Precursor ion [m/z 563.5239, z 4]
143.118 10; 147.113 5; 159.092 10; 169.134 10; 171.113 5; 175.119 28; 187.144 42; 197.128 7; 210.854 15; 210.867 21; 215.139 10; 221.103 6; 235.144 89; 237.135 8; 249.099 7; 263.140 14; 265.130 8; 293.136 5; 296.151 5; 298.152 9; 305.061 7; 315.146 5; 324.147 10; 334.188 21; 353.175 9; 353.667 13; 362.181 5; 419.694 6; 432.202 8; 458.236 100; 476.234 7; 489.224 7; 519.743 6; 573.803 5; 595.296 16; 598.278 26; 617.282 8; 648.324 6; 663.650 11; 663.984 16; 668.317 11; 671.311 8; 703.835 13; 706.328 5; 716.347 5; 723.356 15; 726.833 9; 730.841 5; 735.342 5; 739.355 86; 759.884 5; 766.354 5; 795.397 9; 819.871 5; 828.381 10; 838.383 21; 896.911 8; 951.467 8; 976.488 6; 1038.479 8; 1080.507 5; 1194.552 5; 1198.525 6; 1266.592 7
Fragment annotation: y1 (175.119); y4 (458.236); y5 (595.296); y5(2+) (298.152); y6 (723.356); y6(2+) (362.181); y7 (838.383); y7(2+) (419.694); y8 (951.467); y8(2+) (476.234); y9 (1080.507); y10 (1194.552); y11(2+) (671.311); y12(2+) (735.342); y13(2+) (828.381); y14(2+) (896.911); y14(3+) (598.278); y16(3+) (663.650); b2 (263.140); y6-NH3 (706.328); y6-H2O(2+) (353.175); y6-NH3(2+) (353.667); y12-NH3(2+) (726.833); y13-NH3(2+) (819.871); a2 (235.144); int PV-CO (169.134); int PV (197.128); int VH (237.135); int HW-CO (296.151); int WQ (315.146); int HW (324.147); int PVH (334.188); int PVHWQ (648.324); int PVHWQF (795.397); imm(W) (159.092); y16(3+)+i (663.984)
Plausible peptides:
  VYPVHWQFNELDQHPADR (very high, 99%)
Mods: none
Formula: C103H143N29O29
Calculated mass: 2250.0606 Da
Precursor mass error: +2.6 ppm
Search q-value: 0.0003
Source protein: SPARC-like protein 1 (Sparcl1, P70663)
Organism: Mus musculus
Cleavage: one end was not made by the enzyme

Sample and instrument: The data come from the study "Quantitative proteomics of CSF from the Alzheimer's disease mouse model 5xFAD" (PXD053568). The sample was prepared from Mus musculus. Sample details: material: cerebrospinal fluid. Proteolytic enzyme: trypsin. Instrument used: Q Exactive HF. Fragmentation used: HCD.